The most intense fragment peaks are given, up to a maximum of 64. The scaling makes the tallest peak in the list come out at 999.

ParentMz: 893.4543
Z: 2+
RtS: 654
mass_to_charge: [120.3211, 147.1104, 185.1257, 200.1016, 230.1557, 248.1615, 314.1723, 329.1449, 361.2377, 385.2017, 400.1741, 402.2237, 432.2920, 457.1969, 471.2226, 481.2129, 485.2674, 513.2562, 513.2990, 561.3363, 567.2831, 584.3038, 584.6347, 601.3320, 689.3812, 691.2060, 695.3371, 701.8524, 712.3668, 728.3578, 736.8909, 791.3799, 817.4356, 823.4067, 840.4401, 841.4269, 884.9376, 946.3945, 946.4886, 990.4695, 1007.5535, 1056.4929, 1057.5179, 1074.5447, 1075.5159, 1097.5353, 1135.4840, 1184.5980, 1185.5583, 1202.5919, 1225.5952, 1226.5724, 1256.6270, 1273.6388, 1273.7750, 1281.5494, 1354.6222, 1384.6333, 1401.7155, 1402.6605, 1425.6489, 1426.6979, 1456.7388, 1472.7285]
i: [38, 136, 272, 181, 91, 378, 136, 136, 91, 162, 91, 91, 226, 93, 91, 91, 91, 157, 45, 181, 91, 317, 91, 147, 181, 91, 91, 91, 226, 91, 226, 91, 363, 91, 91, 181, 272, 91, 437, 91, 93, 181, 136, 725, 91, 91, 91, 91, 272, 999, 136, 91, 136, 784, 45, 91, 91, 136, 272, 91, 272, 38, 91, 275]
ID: IAEAQAQQEQQEALTK
Match probability: 99%
Not ruled out: none found
Mods: none; Chemical formula: C74H124N22O29; Monoisotopic mass: 1784.8905 Da; Error: +2.0 ppm; Matched intensity: 69%; Order taken from the database: I1-A2
Assigned peaks:
| m/z | ion |
|---|---|
| 1202.5919 | y10 |
| 1273.6388 | y11 |
| 1074.5447 | y9 |
| 946.4886 | y8 |
| 248.1615 | y2 |
| 817.4356 | y7 |
| 584.3038 | b6 |
| 1472.7285 | y13 |
| 185.1257 | b2 |
| 884.9376 | precursor-NH3++ |
| 1185.5583 | y10-NH3 |
| 1401.7155 | y12 |
| 1425.6489 | b13 |
| 712.3668 | b7 |
| 200.1016 | int AQ |
| 689.3812 | y6 |
| 385.2017 | b4 |
| 147.1104 | y1 |
| 314.1723 | b3 |
| 329.1449 | int EAQ |
| 1057.5179 | y9-NH3 |
| 1225.5952 | b11 |
| 1256.6270 | y11-NH3 |
| 361.2377 | y3 |
| 567.2831 | b6-NH3 |
| 695.3371 | b7-NH3 |
| 728.3578 | y13-NH3++ |
| 823.4067 | b8-NH3 |
| 1097.5353 | b10 |
| 1184.5980 | y10-H2O |
| 1354.6222 | b12 |

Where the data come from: The peptides result from digestion with trypsin. What were the spectra measured on? TripleTOF 6600+.